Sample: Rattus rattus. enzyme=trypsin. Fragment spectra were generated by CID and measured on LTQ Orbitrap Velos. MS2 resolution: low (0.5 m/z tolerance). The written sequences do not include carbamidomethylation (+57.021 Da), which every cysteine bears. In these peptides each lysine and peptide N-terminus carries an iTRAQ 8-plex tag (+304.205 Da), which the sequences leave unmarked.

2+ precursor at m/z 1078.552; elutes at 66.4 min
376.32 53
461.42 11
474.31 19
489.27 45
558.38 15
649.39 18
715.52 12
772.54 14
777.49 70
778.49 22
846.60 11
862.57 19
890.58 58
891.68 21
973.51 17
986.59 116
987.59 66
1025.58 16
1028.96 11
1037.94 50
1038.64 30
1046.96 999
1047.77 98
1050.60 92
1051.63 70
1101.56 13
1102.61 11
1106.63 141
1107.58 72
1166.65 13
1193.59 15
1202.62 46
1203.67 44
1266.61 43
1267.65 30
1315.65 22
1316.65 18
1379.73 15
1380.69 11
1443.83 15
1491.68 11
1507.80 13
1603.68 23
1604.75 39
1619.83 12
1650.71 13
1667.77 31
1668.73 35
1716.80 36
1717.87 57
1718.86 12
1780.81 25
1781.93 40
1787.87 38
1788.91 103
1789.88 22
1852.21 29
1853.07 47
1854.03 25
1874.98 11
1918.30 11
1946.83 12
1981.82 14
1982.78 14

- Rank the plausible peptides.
  1. ALCQITDSTM(ox)LQAVER (99%)

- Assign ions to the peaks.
  376.32 b1; 461.42 a2; 474.31 y4; 489.27 b2; 649.39 b3; 715.52 y6; 777.49 b4; 778.49 b4 13C; 890.58 b5; 891.68 b5 13C; 1050.60 y9; 1051.63 y9 13C; 1106.63 b7; 1107.58 b7 13C; 1266.61 y11; 1267.65 y11 13C; 1667.77 y14; 1668.73 y14 13C; 1780.81 y15; 1853.07 b14; 1854.03 b14 13C

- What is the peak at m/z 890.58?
  What appears at m/z 890.58 is b5, namely the first 5 residues (ALCQI), charge 1+.

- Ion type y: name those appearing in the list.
  y4, y6, y9, y11, y14 and y15.